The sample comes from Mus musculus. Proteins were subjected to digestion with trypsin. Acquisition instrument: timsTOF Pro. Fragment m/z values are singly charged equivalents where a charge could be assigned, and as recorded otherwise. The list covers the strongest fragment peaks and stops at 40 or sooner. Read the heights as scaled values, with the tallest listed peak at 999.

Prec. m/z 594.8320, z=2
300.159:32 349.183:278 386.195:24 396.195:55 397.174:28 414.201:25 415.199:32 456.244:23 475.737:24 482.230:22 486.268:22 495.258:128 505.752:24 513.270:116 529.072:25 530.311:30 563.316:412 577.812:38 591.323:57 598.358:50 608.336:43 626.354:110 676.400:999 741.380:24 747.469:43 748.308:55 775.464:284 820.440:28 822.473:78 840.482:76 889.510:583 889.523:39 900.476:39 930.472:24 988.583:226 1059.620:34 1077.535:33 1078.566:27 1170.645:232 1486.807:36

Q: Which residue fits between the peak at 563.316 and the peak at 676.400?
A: Observed 113.084, residue mass 113.084, matched to leucine or isoleucine (L/I).

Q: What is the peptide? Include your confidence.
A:
- EAVNVLK(+86.04)SSR, probability 90%

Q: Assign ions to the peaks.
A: 349.183 y3, 563.316 y4, 676.400 y5, 775.464 y6, 889.510 y7, 988.583 y8, 1059.620 y9, 530.311 y9^2+, 300.159 b3, 414.201 b4, 513.270 b5, 626.354 b6, 840.482 b7, 396.195 b4-18, 397.174 b4-17, 495.258 b5-18, 608.336 b6-18, 822.473 b7-18, 598.358 a6

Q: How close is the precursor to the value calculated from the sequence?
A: Calculated m/z: 594.8328; error: -1.3 ppm.

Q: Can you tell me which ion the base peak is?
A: You are looking at y5 at m/z 676.400, which corresponds to the last 5 residues (LKSSR), charge 1+.

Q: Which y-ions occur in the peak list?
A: y3, y4, y5, y6, y7, y8 and y9.